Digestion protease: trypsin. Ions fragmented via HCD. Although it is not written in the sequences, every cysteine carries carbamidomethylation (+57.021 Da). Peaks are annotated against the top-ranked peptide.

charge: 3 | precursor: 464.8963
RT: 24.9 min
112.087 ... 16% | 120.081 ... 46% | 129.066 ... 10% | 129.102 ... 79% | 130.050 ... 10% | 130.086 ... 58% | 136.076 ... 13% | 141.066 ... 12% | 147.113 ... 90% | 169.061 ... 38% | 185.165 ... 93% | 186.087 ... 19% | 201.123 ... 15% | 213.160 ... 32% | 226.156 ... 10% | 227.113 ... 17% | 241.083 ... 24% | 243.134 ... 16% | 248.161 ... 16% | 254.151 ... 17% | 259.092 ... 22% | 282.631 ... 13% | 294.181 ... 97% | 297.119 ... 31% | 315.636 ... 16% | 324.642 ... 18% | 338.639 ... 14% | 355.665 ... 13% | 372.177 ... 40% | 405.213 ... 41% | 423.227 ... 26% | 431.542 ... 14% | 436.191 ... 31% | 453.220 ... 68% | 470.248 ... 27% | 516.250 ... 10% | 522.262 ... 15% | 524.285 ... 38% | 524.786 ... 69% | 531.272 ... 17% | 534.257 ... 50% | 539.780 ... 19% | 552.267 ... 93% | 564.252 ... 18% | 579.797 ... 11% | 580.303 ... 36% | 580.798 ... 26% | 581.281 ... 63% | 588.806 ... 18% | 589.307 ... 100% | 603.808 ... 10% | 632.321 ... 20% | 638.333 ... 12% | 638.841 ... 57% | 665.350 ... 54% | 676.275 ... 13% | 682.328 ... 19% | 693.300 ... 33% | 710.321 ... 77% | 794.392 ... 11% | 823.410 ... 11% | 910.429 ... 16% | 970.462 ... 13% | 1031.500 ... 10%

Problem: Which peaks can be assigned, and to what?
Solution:
y1	147.113
y2	294.181
y3	423.227
y4	552.267
y5	665.350
y6	794.392
y8²⁺	539.780
y9²⁺	603.808
y10²⁺	632.321
b8	970.462
y1-H2O	129.102
y1-NH3	130.086
y3-H2O	405.213
y4-H2O	534.257
y8-NH3²⁺	531.272
b2-H2O	169.061
b3-H2O	297.119
b4-H2O	453.220
b4-H2O²⁺	227.113
b5-H2O	581.281
b6-H2O	710.321
b6-H2O²⁺	355.665
b7-H2O	823.410
int GQ	186.087
int EE-H2O	241.083
int EL	243.134
int EE	259.092
int ELE	372.177
int GQRQ	470.248
immonium R-NH3	112.087
immonium F	120.081

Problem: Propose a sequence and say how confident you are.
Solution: EGQRQELEEFK (99%)

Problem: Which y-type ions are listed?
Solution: y1, y2, y3, y4, y5, y6, y8, y9 and y10.

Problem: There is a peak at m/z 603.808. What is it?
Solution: At m/z 603.808 the ion is y9²⁺, which denotes the last 9 residues (QRQELEEFK), charge 2+.

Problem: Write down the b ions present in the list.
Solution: b8.